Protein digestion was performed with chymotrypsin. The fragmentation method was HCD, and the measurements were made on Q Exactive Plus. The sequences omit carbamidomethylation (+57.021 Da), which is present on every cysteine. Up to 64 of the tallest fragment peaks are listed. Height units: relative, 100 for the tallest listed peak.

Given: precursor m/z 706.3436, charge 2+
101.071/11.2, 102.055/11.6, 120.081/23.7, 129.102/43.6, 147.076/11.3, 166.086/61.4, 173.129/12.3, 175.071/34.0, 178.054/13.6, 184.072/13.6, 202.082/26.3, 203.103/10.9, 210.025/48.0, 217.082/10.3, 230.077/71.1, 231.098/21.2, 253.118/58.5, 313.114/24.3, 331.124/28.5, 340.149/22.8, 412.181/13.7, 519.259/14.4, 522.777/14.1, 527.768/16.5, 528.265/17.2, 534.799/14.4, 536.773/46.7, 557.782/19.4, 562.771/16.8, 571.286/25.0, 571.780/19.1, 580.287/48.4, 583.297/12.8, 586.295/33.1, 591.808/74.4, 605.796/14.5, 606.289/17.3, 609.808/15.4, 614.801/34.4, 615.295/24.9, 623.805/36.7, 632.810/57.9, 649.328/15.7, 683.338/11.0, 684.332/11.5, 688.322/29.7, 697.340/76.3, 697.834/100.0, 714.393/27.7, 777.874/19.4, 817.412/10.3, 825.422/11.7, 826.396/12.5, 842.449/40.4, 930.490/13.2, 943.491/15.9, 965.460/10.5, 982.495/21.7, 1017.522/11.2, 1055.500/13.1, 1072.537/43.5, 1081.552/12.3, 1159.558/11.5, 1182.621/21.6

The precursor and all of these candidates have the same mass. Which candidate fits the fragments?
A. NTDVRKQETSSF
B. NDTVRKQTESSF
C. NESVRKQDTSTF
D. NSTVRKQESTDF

Answer: B
The matched b and y ions number 16 for A, 20 for B, 10 for C and 6 for D.

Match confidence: 99%
Fragment matches: 101.071 (imm(Q)); 102.055 (imm(E)); 120.081 (imm(F)); 147.076 (internal SS-CO); 166.086 (y1); 175.071 (internal SS); 202.082 (a2); 203.103 (internal TE-CO); 217.082 (internal DT); 230.077 (b2); 231.098 (internal TE); 253.118 (y2); 313.114 (b3-H2O); 331.124 (b3); 340.149 (y3); 412.181 (b4-H2O); 527.768 (b9-H2O(2+)); 528.265 (b9-NH3(2+)); 536.773 (b9(2+)); 571.286 (b10-H2O(2+)); 571.780 (b10-NH3(2+)); 580.287 (b10(2+)); 583.297 (y10-NH3(2+)); 586.295 (b5); 591.808 (y10(2+)); 614.801 (b11-H2O(2+)); 615.295 (b11-NH3(2+)); 623.805 (b11(2+)); 649.328 (y11(2+)); 697.340 (precursor-H2O(2+)); 697.834 (precursor-NH3(2+)); 714.393 (b6); 825.422 (b7-NH3); 826.396 (y7); 842.449 (b7); 943.491 (b8); 965.460 (y8-NH3); 982.495 (y8); 1055.500 (b9-NH3); 1072.537 (b9); 1081.552 (y9); 1159.558 (b10); 1182.621 (y10)